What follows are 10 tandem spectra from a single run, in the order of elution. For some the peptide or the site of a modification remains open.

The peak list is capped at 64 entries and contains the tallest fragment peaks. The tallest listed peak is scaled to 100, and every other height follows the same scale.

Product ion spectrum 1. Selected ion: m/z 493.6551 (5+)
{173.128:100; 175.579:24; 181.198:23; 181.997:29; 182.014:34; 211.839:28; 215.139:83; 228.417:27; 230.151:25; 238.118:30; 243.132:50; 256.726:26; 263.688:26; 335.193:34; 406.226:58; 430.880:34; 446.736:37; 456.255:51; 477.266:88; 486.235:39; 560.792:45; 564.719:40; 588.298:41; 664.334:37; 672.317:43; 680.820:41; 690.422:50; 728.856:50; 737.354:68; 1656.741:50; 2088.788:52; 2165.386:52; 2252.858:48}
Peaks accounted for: 335.193 y3, 406.226 y4, 477.266 y5, 243.132 b2, 560.792 b10 2+, 737.354 b13 2+, 230.151 y2-H2O, 588.298 y6-NH3, 664.334 b12-NH3 2+, 728.856 b13-NH3 2+, 215.139 a2
Possible sequences:
1) LEEEHRAALAHSEIATTQAASTK | 90%
Order taken from the database: L1-E2, E3-A10, H11-E13, I14-Q18, S21-K23

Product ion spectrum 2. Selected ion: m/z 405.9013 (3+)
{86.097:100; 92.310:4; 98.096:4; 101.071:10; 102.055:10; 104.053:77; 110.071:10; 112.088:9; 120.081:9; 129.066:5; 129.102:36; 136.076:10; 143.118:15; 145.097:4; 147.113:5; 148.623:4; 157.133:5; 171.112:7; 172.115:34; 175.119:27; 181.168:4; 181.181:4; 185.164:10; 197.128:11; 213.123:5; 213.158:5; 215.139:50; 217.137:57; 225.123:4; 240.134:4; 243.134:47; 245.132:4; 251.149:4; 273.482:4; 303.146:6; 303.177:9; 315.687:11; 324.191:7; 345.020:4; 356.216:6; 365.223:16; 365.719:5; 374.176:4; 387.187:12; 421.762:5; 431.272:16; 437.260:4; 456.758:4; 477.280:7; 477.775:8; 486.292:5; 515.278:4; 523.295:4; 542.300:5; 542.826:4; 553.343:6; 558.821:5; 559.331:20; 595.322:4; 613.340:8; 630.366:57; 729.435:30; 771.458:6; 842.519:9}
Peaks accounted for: 175.119 y1, 303.177 y2, 431.272 y3, 559.331 y4, 630.366 y5, 315.687 y5 2+, 729.435 y6, 365.223 y6 2+, 842.519 y7, 421.762 y7 2+, 542.826 y9 2+, 245.132 b2, 374.176 b3, 542.300 y4-NH3, 613.340 y5-NH3, 477.280 y8-H2O 2+, 477.775 y8-NH3 2+, 217.137 a2, 143.118 int VA-CO, 171.112 int VA, 185.164 int LV-CO, 213.158 int LV, 215.139 int LE-CO, 225.123 int LE-H2O, 243.134 int LE, 356.216 int LEL, 86.097 imm. L/I, 101.071 imm. Q, 102.055 imm. E, 104.053 imm. M, 112.088 imm. R-NH3
Possible sequences:
1) MLELVAQKQR | 99%
Order taken from the database: none

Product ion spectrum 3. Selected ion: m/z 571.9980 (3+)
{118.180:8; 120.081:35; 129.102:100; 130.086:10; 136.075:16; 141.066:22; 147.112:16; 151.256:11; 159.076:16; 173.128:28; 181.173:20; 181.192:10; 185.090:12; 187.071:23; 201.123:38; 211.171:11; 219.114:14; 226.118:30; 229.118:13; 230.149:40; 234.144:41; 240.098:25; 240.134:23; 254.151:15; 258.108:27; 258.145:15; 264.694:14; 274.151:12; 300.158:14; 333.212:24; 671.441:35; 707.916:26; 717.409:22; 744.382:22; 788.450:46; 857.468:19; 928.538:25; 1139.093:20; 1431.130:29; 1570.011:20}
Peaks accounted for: 147.112 y1, 234.144 y2, 333.212 y3, 671.441 y6, 928.538 y8, 707.916 y13 2+, 187.071 b2, 300.158 b3, 129.102 y1-H2O, 130.086 y1-NH3, 159.076 a2, 240.134 int LSG-H2O, 258.145 int LSG
Possible sequences:
1) ADLSGITKEQPLKVSK | 90%
Order taken from the database: A1-D2, S4-K8, E9-Q10, P11-K13

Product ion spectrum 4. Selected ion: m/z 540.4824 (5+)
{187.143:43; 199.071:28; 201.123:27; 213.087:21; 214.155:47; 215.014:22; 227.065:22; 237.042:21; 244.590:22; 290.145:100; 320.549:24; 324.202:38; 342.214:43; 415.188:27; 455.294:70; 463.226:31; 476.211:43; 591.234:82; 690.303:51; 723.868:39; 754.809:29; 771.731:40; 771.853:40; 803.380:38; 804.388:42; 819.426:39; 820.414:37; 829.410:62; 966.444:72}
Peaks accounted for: 290.145 y2, 476.211 y4, 591.234 y5, 690.303 y6, 803.380 y7, 966.444 y8, 829.410 y14 2+, 819.426 y21 3+, 342.214 b4, 455.294 b5, 820.414 y14-H2O 2+, 324.202 b4-H2O, 213.087 int PD, 463.226 int PDLH
Possible sequences:
1) GGKVLQEDTLPDLHTKYIVDADDR | 90%
Order taken from the database: G1-K3, Q6-L10, P11-K16, A21-D22, D23-R24

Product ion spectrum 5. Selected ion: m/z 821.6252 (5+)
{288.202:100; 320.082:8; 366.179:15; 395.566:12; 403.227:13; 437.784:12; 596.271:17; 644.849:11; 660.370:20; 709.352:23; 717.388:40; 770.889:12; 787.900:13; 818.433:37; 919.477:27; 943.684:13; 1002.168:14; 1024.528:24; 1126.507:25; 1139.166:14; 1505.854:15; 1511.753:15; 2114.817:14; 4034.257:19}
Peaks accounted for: 288.202 y2, 403.227 y3, 660.370 y6, 717.388 y7, 818.433 y8, 919.477 y9, 366.179 b3, 596.271 b5, 709.352 b6, 1126.507 b10
Possible sequences:
1) HEVTEISNTDVETQPGKTVIRLPSGSGPASPTTGSAVDIR | 90%
Order taken from the database: H1-V3, T4-E5, S7-D10, V11-P31, S35-V37, I39-R40

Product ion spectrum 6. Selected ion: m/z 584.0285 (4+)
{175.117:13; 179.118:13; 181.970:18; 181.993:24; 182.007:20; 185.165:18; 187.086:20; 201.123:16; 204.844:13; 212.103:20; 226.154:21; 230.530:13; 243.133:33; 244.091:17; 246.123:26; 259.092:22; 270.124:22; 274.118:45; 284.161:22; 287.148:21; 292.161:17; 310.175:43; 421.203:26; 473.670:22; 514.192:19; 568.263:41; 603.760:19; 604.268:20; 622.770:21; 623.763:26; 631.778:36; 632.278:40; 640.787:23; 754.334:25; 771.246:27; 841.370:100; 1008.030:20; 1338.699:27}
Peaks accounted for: 310.175 y2, 568.263 y4, 754.334 y5, 841.370 y6, 640.787 b11 2+, 421.203 y3-H2O, 603.760 b10-NH3 2+, 631.778 b11-H2O 2+, 632.278 b11-NH3 2+, 287.148 a2
Possible sequences:
1) QWKGHDLNEDGLVSWEEYK | 90%
Order taken from the database: Q1-G11, L12-V13, Y18-K19

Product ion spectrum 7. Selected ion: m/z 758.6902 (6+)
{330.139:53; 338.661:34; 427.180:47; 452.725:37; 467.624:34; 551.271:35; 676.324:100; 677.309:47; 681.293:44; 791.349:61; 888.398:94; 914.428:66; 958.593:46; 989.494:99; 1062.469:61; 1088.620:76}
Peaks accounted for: 676.324 y6, 338.661 y6 2+, 791.349 y7, 888.398 y8, 1062.469 y10, 677.309 b6-NH3
Possible sequences:
1) QQTQHAVEGDC[+57.0215]DIHVLKQDGQFSVLFTKC[+57.0215]DSSPDSAEDVR | 60%

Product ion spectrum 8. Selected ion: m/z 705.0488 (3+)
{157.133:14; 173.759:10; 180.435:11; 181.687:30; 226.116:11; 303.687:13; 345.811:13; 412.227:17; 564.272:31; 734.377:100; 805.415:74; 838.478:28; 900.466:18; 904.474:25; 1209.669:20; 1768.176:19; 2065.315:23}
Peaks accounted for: 564.272 y5, 734.377 y7, 805.415 y8, 904.474 y9, 838.478 b8, 226.116 b2-NH3
Possible sequences:
1) NKPLNSLALEEVAGLSSQSR | 90%
Order taken from the database: N1-A8, L9-E11, G14-L15, S16-R20

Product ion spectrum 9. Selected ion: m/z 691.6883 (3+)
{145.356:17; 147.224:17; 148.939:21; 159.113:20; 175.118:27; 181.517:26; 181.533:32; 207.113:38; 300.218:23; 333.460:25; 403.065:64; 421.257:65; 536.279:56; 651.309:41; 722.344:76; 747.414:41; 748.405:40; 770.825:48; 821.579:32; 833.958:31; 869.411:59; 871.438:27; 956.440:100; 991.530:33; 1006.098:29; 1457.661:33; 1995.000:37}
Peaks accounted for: 175.118 y1, 421.257 y3, 536.279 y4, 651.309 y5, 722.344 y6, 869.411 y7, 956.440 y8, 747.414 b7
Possible sequences:
1) LGSRLYGPSSVSFADDFVR | 90%
Order taken from the database: L1-G7, P8-V11, F17-V18

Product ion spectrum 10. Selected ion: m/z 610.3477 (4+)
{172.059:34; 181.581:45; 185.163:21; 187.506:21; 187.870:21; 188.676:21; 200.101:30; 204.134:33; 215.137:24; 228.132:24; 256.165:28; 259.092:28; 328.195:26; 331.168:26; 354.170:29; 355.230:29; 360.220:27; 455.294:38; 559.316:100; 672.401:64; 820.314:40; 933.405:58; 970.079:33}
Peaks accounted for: 204.134 y2, 360.220 y4, 559.316 y6, 672.401 y7, 228.132 b2, 455.294 b4, 328.195 y7-NH3 2+
Possible sequences:
1) LNKVISELNGKNIEDVIAQGVGK | 90%
Order taken from the database: L1-N2, K3-V4, I5-V16, A18-Q19, G20-V21, G22-K23

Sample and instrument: Source organism: Mus musculus. enzyme=trypsin. These spectra were measured on Q Exactive.